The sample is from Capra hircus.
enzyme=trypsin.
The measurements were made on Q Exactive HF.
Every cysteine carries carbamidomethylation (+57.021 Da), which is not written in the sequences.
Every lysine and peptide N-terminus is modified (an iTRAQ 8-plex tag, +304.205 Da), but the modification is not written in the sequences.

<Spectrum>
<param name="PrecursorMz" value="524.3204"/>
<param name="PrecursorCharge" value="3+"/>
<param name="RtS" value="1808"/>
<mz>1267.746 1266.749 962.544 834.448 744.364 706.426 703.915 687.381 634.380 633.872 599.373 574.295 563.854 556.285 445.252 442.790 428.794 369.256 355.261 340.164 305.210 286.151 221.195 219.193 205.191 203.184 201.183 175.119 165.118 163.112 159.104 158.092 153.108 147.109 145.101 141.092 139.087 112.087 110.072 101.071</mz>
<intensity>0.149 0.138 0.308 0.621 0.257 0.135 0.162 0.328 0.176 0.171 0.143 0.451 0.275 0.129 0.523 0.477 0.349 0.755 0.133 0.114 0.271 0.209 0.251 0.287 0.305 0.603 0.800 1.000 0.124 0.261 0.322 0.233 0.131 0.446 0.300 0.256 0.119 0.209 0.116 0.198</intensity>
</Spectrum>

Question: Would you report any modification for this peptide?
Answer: No, none to report.

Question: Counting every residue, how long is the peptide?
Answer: Residues: 8.

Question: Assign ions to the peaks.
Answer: 175.119: y1, 445.252: y4, 574.295: y5, 687.381: y6, 834.448: y7, 369.256: b1^2+, 442.790: b2^2+, 563.854: b4^2+, 599.373: b5^2+, 158.092: y1-NH3, 286.151: y2-NH3, 556.285: y5-H2O, 101.071: immonium Q, 112.087: immonium R-NH3

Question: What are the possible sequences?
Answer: KFIEAAQR (confident, 99%)

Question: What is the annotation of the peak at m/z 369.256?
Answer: The signal at m/z 369.256 is annotated b1^2+: the first residue (K), charge 2+.

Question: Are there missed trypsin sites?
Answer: 1: after K1.

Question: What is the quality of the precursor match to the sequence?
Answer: Error -3.7 ppm vs. calculated m/z 524.3224.